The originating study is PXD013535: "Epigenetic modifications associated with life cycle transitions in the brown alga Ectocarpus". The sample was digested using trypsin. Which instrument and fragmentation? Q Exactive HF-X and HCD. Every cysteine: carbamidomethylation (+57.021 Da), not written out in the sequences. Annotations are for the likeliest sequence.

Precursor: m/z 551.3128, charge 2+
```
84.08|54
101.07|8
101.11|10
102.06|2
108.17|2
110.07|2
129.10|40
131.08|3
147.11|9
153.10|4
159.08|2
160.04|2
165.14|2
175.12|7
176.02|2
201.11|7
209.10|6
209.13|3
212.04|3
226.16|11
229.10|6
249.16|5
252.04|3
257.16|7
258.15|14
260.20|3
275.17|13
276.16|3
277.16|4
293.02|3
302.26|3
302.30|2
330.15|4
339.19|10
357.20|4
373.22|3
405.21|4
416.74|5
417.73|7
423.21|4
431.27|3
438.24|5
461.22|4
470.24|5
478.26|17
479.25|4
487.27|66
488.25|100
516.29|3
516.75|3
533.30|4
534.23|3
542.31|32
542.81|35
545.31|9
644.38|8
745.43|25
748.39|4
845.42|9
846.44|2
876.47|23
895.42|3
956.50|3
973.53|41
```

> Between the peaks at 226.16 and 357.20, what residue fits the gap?
Gap of 131.04 observed, consistent with residue mass 131.04 for methionine (M).

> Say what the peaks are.
487.27	y9 2+
84.08	imm K-NH3
973.53	y9
129.10	y1-H2O
542.81	p-NH3 2+
542.31	p-H2O 2+
745.43	y7
876.47	y8
478.26	b9 2+
226.16	b2
101.11	a1
339.19	b3-H2O
545.31	y5
147.11	y1
644.38	y6
201.11	int PM-CO
229.10	int PM
357.20	b3
330.15	int PMT
956.50	y9-NH3
431.27	y4
373.22	y7 2+
209.13	b2-NH3

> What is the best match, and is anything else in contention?
1) KPMTVNAGRK (prob. 99%)

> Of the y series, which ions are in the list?
y1, y4, y5, y6, y7, y8 and y9.

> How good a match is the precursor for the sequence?
The calculated m/z comes out at 551.3135, for an error of -1.3 ppm.

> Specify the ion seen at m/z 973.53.
The signal at m/z 973.53 is annotated y9: the last 9 residues (PMTVNAGRK), charge 1+.

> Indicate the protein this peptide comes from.
60S ribosomal protein L28, putative (Esi_0168_0020, D8LGI5), residues 142 to 151.